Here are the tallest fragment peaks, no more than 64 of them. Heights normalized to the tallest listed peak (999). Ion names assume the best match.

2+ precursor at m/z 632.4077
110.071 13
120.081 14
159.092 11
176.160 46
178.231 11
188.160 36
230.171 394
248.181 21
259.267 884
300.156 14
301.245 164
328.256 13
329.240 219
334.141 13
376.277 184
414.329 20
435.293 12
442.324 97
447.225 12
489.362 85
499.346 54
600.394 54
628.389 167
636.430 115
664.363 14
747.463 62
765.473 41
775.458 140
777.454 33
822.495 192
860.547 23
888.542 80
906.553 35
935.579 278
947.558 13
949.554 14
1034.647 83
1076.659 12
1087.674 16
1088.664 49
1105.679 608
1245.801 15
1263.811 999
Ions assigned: 376.277 (y1), 489.362 (y2), 636.430 (y3), 765.473 (y4), 822.495 (y5), 935.579 (y6), 329.240 (b1), 442.324 (b2), 499.346 (b3), 628.389 (b4), 775.458 (b5), 888.542 (b6), 747.463 (y4-H2O), 301.245 (a1), 414.329 (a2), 600.394 (a4), 860.547 (a6), 1263.811 (precursor), 300.156 (int LGE), 334.141 (int GEF), 447.225 (int LGEF), 120.081 (imm F), 230.171 (intact tag)
Best hit: [TMT6plex]-VLGEFLK[TMT6plex], high, 99%
Theoretical neutral mass: 1262.8004 Da | Mass error: +0.4 ppm | Intensity explained: 64% | Bond coverage: 6 of 6 | Species: Bacillus subtilis | Precursor neutral mass: 1262.801 Da

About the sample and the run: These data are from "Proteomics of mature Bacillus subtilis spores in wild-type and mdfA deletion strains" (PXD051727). Sampled organism(s): Bacillus subtilis PY79. Sample conditions: strain: PY79; material: mature spores; extract: high pH reversed-phase peptide fraction; fraction: 6. Digestion protease: trypsin. Data acquired on Orbitrap Fusion.